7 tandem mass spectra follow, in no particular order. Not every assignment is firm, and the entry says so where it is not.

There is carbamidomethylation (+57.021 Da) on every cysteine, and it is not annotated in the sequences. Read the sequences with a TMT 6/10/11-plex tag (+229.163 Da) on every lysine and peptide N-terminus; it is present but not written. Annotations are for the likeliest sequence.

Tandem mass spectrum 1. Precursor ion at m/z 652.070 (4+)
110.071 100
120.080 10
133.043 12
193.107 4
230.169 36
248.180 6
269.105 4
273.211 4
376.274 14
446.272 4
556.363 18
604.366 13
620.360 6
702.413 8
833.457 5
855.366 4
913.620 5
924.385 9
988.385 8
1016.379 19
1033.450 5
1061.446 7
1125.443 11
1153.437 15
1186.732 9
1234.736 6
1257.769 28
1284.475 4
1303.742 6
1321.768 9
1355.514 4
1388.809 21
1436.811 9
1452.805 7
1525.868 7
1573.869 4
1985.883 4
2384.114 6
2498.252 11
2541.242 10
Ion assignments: imm H (110.071), imm F (120.080), imm C(cam) (133.043), tag ion (230.169), y1+ (376.274), y3-CH4SO+ (556.363), y3+ (620.360), int ACLK (702.413), b5+ (855.366), y4-CH4SO+ (913.620), y6-CH4SO+ (1186.732), y7-CH4SO+ (1257.769), y7+ (1321.768), y8-CH4SO+ (1388.809), y8+ (1452.805), y9-CH4SO+ (1525.868)
Match: CCFTGCHMACLKPM[Oxidation]K isolated at M+1, 30%; alternatively CCFTGCHM[Oxidation]ACLKPMK isolated at M+1, 25%; alternatively CCFTGCHMACLKP[Oxidation]MK isolated at M+1, 10%; alternatively CCFTGCH[Oxidation]MACLKPMK isolated at M+1, 5%

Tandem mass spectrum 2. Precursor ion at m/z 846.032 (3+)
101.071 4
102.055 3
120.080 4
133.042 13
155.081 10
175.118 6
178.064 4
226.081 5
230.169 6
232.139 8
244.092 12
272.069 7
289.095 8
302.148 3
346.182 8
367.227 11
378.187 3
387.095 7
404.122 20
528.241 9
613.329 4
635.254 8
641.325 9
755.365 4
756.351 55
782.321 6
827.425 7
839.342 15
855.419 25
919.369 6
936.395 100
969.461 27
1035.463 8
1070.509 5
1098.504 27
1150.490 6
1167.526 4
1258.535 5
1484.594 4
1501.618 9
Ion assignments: no ion series assigned
Match: no peptide assigned

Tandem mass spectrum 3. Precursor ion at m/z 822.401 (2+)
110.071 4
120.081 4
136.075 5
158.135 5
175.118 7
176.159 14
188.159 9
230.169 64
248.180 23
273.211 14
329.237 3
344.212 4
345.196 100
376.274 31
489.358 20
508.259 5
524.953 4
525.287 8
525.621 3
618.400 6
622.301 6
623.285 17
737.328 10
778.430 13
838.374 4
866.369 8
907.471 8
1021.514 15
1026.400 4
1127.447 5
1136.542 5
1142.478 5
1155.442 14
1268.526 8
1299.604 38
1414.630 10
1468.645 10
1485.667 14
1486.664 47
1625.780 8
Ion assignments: imm Y (136.075), tag ion (230.169), b1+ (345.196), y1+ (376.274), y2+ (489.358), b2+ (508.259), y3+ (618.400), b3+ (623.285), b4+ (737.328), y4+ (778.430), a5+ (838.374), b5+ (866.369), y5+ (907.471), y6+ (1021.514), b6+ (1026.400), a7+ (1127.447), y7+ (1136.542), b7+ (1155.442), b8+ (1268.526), y8+ (1299.604)
Match: N[Deamidated]YDNECELK, 99%

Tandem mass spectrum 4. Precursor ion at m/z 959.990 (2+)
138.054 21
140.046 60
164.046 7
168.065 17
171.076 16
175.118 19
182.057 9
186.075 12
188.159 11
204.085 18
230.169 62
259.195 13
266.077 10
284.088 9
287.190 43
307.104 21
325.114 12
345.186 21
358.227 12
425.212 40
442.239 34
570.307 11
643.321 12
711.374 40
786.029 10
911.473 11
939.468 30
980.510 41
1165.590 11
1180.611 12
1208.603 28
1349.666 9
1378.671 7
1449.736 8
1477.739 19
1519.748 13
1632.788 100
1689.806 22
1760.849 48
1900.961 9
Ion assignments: int P[Oxidation]G (171.076), y1+ (175.118), tag ion (230.169), a1+ (259.195), b1+ (287.190), y4-NH3+ (425.212), y4+ (442.239), b4+ (570.307), y7+ (711.374), a8+ (911.473), b8+ (939.468), y10+ (980.510), y12+ (1165.590), a11+ (1180.611), b11+ (1208.603), y14+ (1349.666), b13+ (1378.671), a14+ (1449.736), b14+ (1477.739), y16+ (1519.748), y17+ (1632.788)
Match: GP[Oxidation]P[Oxidation]GPSGQP[Oxidation]GVP[Oxidation]GVP[Oxidation]GPR, 45%; alternatively GP[Oxidation]P[Oxidation]GPSGQP[Oxidation]GVP[Oxidation]GVPGP[Oxidation]R, 25%

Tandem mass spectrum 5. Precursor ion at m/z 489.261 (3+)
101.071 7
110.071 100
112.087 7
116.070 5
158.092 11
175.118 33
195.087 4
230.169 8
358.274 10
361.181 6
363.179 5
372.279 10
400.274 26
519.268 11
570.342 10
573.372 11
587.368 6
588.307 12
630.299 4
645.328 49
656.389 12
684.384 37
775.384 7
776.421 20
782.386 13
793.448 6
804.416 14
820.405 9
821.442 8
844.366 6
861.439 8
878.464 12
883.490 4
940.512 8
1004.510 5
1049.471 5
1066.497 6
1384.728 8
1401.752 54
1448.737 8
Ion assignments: imm Q (101.071), imm H (110.071), imm R-NH3 (112.087), y1-NH3+ (158.092), y1+ (175.118), int HG (195.087), tag ion (230.169), y3+ (361.181), a2+ (372.279), b2+ (400.274), b4+ (570.342), y5+ (588.307), y6+ (645.328), a5+ (656.389), b5+ (684.384), y7+ (782.386), a6+ (793.448), b6-NH3+ (804.416), b6+ (821.442), b7-NH3+ (861.439), b7+ (878.464), y10-NH3+ (1049.471), y10+ (1066.497)
Match: GLP[Oxidation]GNHGVQGER, 75%

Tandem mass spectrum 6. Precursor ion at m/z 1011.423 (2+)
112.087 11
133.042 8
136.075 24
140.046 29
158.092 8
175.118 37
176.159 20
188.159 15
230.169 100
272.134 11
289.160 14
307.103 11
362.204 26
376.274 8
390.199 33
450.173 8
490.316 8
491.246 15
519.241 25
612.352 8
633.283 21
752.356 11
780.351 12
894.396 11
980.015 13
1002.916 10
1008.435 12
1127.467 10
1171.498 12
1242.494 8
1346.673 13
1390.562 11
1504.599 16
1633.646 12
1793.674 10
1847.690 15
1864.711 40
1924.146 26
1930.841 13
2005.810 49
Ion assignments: imm R-NH3 (112.087), imm C(cam) (133.042), imm Y (136.075), y1-NH3+ (158.092), y1+ (175.118), tag ion (230.169), y2-H2O+ (272.134), a1+ (362.204), b1+ (390.199), y3+ (450.173), a2+ (491.246), b2+ (519.241), b3+ (633.283), a4+ (752.356), b4+ (780.351), b5+ (894.396), prec-NH3++ (1002.916), b7+ (1008.435), b8+ (1171.498), y10+ (1242.494)
Match: CENFNGGYQCICN[Deamidated]R, 75%; alternatively CENFNGGYQ[Deamidated]CICNR, 20%

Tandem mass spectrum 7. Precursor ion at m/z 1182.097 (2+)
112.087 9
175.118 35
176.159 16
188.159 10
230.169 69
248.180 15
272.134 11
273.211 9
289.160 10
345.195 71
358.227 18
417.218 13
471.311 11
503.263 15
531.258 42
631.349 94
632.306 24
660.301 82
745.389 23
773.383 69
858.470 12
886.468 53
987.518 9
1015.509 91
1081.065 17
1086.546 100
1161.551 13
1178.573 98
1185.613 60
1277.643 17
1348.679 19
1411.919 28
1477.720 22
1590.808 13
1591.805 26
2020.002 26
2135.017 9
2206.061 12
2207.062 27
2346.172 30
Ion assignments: imm R-NH3 (112.087), y1+ (175.118), tag ion (230.169), y2-NH3+ (272.134), y2+ (289.160), b1+ (345.195), y3+ (417.218), a3+ (503.263), b3+ (531.258), y5+ (631.349), a4+ (632.306), b4+ (660.301), a5+ (745.389), b5+ (773.383), a6+ (858.470), b6+ (886.468), a7+ (987.518), b7+ (1015.509), b8+ (1086.546), y10-NH3+ (1161.551), y10+ (1178.573), b9+ (1185.613), y11+ (1277.643), y12+ (1348.679), y13+ (1477.720), y14+ (1590.808)
Match: N[Deamidated]GEELLEAVPYATDTIQNR, 99%

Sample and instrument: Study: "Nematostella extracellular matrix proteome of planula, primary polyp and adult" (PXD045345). Sample species: Nematostella vectensis. The peptides result from digestion with trypsin. Data acquired on Q Exactive.